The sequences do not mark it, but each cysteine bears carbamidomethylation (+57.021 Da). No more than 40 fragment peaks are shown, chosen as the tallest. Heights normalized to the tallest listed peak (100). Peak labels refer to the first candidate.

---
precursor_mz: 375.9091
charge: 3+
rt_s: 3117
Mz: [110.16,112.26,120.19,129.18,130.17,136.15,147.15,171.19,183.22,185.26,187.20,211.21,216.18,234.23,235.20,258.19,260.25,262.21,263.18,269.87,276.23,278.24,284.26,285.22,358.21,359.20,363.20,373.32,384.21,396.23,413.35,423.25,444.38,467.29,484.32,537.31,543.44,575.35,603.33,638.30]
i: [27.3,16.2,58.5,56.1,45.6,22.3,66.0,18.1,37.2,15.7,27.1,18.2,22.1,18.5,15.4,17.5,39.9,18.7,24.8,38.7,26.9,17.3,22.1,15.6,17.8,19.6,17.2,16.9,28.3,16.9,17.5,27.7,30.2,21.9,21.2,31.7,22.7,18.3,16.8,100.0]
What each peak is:
147.15  y1
260.25  y2
373.32  y3
187.20  y3²⁺
444.38  y4
543.44  y5
276.23  b2
413.35  b3
484.32  b4
129.18  y1-H2O
258.19  b2-H2O
396.23  b3-NH3
467.29  b4-NH3
110.16  imm. H
120.19  imm. F
Assignment: KFHAVVALLK 99%
Molecular formula: C55H92N14O11
Precursor error: -1.4 ppm
Share of listed intensity explained: 42%
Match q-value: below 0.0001
Species: Salmonella phage
Stretches of unproven order: K1-F2

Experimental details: Species sampled: Salmonella phage SPN3US. Sample conditions: material: cells; medium: M9CA medium with glucose. Proteolysis: trypsin. MS used: Orbitrap Fusion Lumos. The fragment scans are low resolution (about ±0.5 m/z).